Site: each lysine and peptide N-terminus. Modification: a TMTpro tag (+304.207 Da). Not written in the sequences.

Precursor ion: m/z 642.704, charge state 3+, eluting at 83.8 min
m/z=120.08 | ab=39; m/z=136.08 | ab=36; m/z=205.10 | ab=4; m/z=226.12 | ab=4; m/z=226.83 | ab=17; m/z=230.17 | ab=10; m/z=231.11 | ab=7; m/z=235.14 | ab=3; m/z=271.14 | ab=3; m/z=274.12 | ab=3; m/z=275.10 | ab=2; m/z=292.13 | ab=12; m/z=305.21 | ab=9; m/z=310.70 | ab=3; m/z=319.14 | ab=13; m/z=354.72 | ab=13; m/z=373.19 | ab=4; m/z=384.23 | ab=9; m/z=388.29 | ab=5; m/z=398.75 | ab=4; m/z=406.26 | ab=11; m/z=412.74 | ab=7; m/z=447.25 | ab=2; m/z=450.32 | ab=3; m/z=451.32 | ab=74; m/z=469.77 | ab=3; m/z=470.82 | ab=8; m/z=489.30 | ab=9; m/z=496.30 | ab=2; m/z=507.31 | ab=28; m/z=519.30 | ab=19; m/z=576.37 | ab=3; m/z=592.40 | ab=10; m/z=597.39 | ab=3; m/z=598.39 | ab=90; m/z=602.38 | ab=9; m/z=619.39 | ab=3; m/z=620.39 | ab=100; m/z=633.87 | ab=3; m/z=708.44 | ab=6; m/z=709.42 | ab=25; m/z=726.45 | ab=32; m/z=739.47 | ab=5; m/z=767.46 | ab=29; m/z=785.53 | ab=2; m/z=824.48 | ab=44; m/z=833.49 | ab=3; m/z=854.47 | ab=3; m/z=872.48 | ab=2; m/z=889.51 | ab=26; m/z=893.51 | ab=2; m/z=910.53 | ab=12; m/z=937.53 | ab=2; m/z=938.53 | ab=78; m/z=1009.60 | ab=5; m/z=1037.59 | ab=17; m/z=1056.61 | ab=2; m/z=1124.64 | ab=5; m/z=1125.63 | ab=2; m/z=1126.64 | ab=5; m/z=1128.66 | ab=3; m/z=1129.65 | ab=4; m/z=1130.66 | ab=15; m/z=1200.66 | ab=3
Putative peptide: TTLFGNVYQFK
Match confidence: confident, 99%
Competing matches: -
Molecular formula: C79[13C]14H142N16[15N]4O23; Explained intensity: 79%; Backbone bonds with an ion: 10 of 10; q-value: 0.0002; Measured neutral mass: 1925.090 Da; Residues the ladder does not order: none
Peak identities:
m/z=120.08 | ab=39 | ann=immonium F; m/z=136.08 | ab=36 | ann=immonium Y; m/z=205.10 | ab=4 | ann=int(FG); m/z=226.12 | ab=4 | ann=unknown; m/z=226.83 | ab=17 | ann=unknown; m/z=230.17 | ab=10 | ann=unknown; m/z=231.11 | ab=7 | ann=unknown; m/z=235.14 | ab=3 | ann=unknown; m/z=271.14 | ab=3 | ann=int(GNV); m/z=274.12 | ab=3 | ann=unknown; m/z=275.10 | ab=2 | ann=unknown; m/z=292.13 | ab=12 | ann=int(YQ); m/z=305.21 | ab=9 | ann=cleaved tag; m/z=310.70 | ab=3 | ann=unknown; m/z=319.14 | ab=13 | ann=int(FGN); m/z=354.72 | ab=13 | ann=unknown; m/z=373.19 | ab=4 | ann=unknown; m/z=384.23 | ab=9 | ann=unknown; m/z=388.29 | ab=5 | ann=unknown; m/z=398.75 | ab=4 | ann=unknown; m/z=406.26 | ab=11 | ann=b1; m/z=412.74 | ab=7 | ann=unknown; m/z=447.25 | ab=2 | ann=unknown; m/z=450.32 | ab=3 | ann=unknown; m/z=451.32 | ab=74 | ann=y1; m/z=469.77 | ab=3 | ann=unknown; m/z=470.82 | ab=8 | ann=unknown; m/z=489.30 | ab=9 | ann=b2-H2O; m/z=496.30 | ab=2 | ann=unknown; m/z=507.31 | ab=28 | ann=b2; m/z=519.30 | ab=19 | ann=unknown; m/z=576.37 | ab=3 | ann=unknown; m/z=592.40 | ab=10 | ann=a3; m/z=597.39 | ab=3 | ann=unknown; m/z=598.39 | ab=90 | ann=y2; m/z=602.38 | ab=9 | ann=b3-H2O; m/z=619.39 | ab=3 | ann=unknown; m/z=620.39 | ab=100 | ann=b3; m/z=633.87 | ab=3 | ann=unknown; m/z=708.44 | ab=6 | ann=y3-H2O; m/z=709.42 | ab=25 | ann=y3-NH3; m/z=726.45 | ab=32 | ann=y3; m/z=739.47 | ab=5 | ann=a4; m/z=767.46 | ab=29 | ann=b4; m/z=785.53 | ab=2 | ann=unknown; m/z=824.48 | ab=44 | ann=b5; m/z=833.49 | ab=3 | ann=unknown; m/z=854.47 | ab=3 | ann=unknown; m/z=872.48 | ab=2 | ann=y4-NH3; m/z=889.51 | ab=26 | ann=y4; m/z=893.51 | ab=2 | ann=unknown; m/z=910.53 | ab=12 | ann=a6; m/z=937.53 | ab=2 | ann=unknown; m/z=938.53 | ab=78 | ann=b6; m/z=1009.60 | ab=5 | ann=a7; m/z=1037.59 | ab=17 | ann=b7; m/z=1056.61 | ab=2 | ann=unknown; m/z=1124.64 | ab=5 | ann=unknown; m/z=1125.63 | ab=2 | ann=unknown; m/z=1126.64 | ab=5 | ann=unknown; m/z=1128.66 | ab=3 | ann=unknown; m/z=1129.65 | ab=4 | ann=unknown; m/z=1130.66 | ab=15 | ann=unknown; m/z=1200.66 | ab=3 | ann=b8

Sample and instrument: Cleavage enzyme: trypsin. Acquisition instrument: Orbitrap Fusion Lumos.